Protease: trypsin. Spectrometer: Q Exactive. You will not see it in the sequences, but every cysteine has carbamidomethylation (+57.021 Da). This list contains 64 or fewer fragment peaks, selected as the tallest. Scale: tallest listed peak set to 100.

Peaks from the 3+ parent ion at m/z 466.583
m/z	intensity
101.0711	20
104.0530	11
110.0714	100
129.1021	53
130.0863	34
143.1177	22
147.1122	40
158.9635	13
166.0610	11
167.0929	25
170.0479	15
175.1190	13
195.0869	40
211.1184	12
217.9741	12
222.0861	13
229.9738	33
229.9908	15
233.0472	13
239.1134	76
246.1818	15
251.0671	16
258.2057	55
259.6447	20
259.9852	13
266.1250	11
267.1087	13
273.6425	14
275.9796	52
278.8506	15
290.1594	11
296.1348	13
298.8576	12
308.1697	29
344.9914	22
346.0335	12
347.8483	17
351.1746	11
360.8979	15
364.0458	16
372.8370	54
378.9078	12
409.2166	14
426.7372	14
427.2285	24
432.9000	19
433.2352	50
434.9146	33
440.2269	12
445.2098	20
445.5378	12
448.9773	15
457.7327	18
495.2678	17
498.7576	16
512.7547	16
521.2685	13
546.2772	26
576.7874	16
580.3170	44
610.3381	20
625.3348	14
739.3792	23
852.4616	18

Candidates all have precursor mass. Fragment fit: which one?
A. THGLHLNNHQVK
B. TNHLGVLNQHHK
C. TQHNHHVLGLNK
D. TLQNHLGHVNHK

A
Looking at matched b and y ions, we get 15 for A, 2 for B, 2 for C and 1 for D.

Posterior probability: 99%
Peaks accounted for:
- immonium H, 110.0714
- b2, 239.1134
- y1-H2O, 129.1021
- y10^2, 580.3170
- y1, 147.1122
- y1-NH3, 130.0863
- int(HGL), 308.1697
- b5, 546.2772
- y6, 739.3792
- immonium Q, 101.0711
- y11^3, 432.9000
- y7, 852.4616
- y8^2, 495.2678
- b9^2, 512.7547
- b10^2, 576.7874
- y2, 246.1818
- y5, 625.3348
- y7^2, 426.7372
- b4, 409.2166
- b5^2, 273.6425
- b3, 296.1348
- a2, 211.1184